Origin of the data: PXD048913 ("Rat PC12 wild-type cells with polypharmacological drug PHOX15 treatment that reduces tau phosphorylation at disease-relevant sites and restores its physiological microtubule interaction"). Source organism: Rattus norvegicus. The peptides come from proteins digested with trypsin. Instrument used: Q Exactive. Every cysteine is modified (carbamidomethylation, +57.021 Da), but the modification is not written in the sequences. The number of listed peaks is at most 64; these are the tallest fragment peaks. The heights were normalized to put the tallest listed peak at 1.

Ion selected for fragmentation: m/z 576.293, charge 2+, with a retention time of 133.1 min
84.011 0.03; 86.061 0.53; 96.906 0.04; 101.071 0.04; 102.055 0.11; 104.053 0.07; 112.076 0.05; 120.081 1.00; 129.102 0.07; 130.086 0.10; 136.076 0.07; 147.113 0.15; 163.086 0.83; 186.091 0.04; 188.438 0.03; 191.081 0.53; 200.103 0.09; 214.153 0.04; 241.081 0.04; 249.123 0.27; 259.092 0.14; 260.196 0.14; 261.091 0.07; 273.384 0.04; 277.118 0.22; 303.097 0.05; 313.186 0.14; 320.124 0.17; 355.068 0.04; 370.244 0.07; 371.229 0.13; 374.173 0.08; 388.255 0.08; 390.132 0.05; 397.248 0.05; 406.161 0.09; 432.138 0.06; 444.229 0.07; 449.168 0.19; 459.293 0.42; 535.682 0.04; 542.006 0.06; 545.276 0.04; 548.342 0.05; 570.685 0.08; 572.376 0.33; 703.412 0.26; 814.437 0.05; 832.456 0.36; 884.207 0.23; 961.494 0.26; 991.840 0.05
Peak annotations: 147.113 y1 +K; 260.196 y2 +I; 388.255 y3 +Q; 459.293 y4 +A; 572.376 y5 +I; 703.412 y6 +M; 832.456 y7 +E; 961.494 y8 +E; 191.081 b1 +[Carbamyl]-F; 320.124 b2 +E; 449.168 b3 +E; 129.102 y1-H2O; 130.086 y1-NH3; 370.244 y3-H2O; 371.229 y3-NH3; 814.437 y7-H2O; 163.086 a1; 200.103 int. AQ; 241.081 int. EE-H2O; 259.092 int. EE; 261.091 int. EM; 313.186 int. IAQ; 374.173 int. EMI; 390.132 int. EEM; 444.229 int. MIAQ; 101.071 Imm-Q; 102.055 Imm-E; 104.053 Imm-M; 120.081 Imm-F
Call: [Carbamyl]-FEEMIAQIK (confidence 0.80) / another sequence or form (confidence 0.20)
Observed mass: 1150.571 Da